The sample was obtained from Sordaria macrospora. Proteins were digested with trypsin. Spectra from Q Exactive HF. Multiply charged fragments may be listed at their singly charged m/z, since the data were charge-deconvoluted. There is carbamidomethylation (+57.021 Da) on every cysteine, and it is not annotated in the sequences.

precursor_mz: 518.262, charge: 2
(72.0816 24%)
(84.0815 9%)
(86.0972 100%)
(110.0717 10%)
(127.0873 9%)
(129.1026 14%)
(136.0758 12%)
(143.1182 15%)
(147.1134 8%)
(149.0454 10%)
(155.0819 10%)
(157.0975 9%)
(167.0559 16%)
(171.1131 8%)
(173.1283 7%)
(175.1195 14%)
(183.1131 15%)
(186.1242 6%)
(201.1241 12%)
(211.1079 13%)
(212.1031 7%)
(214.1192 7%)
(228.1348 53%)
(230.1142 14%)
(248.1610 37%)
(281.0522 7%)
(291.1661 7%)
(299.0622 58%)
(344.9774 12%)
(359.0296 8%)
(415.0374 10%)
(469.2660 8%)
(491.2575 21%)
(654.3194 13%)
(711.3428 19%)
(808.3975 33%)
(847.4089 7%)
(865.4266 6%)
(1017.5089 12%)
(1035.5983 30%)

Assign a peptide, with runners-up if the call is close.
  GLGPGYSTAGR, 90%

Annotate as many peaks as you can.
86.0972 = immonium L/I, 228.1348 = b3, 808.3975 = y8, 491.2575 = y5, 711.3428 = y7, 143.1182 = a2, 175.1195 = y1, 230.1142 = internal TAG, 654.3194 = y6, 136.0758 = immonium Y, 155.0819 = internal GP, 127.0873 = internal GP-28, 171.1131 = b2, 212.1031 = internal GPG, 847.4089 = y9-18

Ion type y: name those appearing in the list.
y1, y5, y6, y7 and y8.

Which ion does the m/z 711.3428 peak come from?
m/z 711.3428, ion y7, the last 7 residues (GYSTAGR), charge 1+.

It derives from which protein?
Interferon-related developmental regulator N-terminal domain-containing protein (SMACR_07832, A0A8S8ZRL4), residues 363 to 373.